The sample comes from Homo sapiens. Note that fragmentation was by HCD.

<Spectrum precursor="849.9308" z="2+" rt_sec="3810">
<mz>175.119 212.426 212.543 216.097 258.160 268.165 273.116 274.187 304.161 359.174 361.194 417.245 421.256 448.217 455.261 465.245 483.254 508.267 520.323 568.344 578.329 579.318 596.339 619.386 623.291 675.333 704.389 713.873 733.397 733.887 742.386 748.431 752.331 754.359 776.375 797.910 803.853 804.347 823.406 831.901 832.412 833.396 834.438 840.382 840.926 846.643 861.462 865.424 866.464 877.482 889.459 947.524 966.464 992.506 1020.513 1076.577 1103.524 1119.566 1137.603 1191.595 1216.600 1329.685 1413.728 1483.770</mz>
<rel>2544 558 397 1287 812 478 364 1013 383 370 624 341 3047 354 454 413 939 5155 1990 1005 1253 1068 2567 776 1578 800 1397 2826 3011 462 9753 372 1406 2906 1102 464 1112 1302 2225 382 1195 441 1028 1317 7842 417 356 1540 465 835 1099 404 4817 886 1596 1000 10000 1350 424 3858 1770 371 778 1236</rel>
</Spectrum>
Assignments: y1 (175.119), b2 (216.097), int GPL (268.165), b3 (273.116), y2 (361.194), a5 (455.261), b5-H2O (465.245), b5 (483.254), y3 (508.267), a6 (568.344), b6-H2O (578.329), b6-NH3 (579.318), b6 (596.339), y4 (623.291), y11++ (713.873), b7 (733.397), y12++ (742.386), y5 (752.331), b13-NH3++ (754.359), y13-NH3++ (797.910), b8 (834.438), p-H2O++ (840.926), y6 (865.424), b9 (947.524), y7 (966.464), b10 (1076.577), y8 (1103.524), b11 (1191.595), y9 (1216.600), y10 (1329.685), y12 (1483.770)
First choice: SQGPLLHTIEDFWR, 99%
Modified residues: none | Formula: C78H115N21O22 | Calculated monoisotopic mass: 1697.8526 Da | Precursor error: -3.2 ppm | Share of listed intensity explained: 71% | Source protein: Receptor-type tyrosine-protein phosphatase alpha (PTPRA, P18433) | Position in protein: 606-619 | Protein's organism: Homo sapiens